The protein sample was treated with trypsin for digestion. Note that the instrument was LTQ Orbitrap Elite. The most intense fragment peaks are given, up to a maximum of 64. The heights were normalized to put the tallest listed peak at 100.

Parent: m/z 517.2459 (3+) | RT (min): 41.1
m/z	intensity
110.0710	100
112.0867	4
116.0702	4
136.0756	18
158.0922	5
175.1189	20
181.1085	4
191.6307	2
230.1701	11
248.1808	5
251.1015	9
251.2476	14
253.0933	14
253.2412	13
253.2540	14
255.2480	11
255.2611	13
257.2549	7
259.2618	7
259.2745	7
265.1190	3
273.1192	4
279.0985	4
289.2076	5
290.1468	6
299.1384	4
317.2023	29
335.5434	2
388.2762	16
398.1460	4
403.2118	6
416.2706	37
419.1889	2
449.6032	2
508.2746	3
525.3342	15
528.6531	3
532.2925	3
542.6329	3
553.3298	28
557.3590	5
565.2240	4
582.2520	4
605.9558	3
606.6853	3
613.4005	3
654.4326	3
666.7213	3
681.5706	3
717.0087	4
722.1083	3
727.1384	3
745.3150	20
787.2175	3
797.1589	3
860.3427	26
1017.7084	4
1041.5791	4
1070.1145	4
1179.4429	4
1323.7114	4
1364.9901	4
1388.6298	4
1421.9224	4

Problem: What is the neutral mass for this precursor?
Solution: It comes to 1548.716 Da, via (m/z − 1.00728) × 3.

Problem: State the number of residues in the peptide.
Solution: It contains 10 residues.

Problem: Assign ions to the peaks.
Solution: 175.1189 (y1); 290.1468 (y2); 419.1889 (y3); 582.2520 (y4); 745.3150 (y5); 860.3427 (y6); 317.2023 (b1); 416.2706 (b2); 553.3298 (b3); 403.2118 (b5²⁺); 158.0922 (y1-NH3); 273.1192 (y2-NH3); 565.2240 (y4-NH3); 289.2076 (a1); 388.2762 (a2); 525.3342 (a3); 251.1015 (internal-DY-CO); 253.0933 (internal-HD); 279.0985 (internal-DY); 110.0710 (immonium H); 112.0867 (immonium R-NH3); 136.0756 (immonium Y); 230.1701 (intact tag)

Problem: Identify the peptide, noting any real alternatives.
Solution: [+229.1629]-SVHHDYYEDR
Certainty: 99%
Alternatives: -

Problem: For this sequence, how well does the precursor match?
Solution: From the calculated m/z, 517.2459, an error of -0.1 ppm follows.

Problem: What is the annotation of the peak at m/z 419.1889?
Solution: m/z 419.1889 represents y3, namely the last 3 residues (EDR), charge 1+.

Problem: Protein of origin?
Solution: Dermatopontin (MGAL_10B003483, A0A8B6EBN9), residues 44 to 53.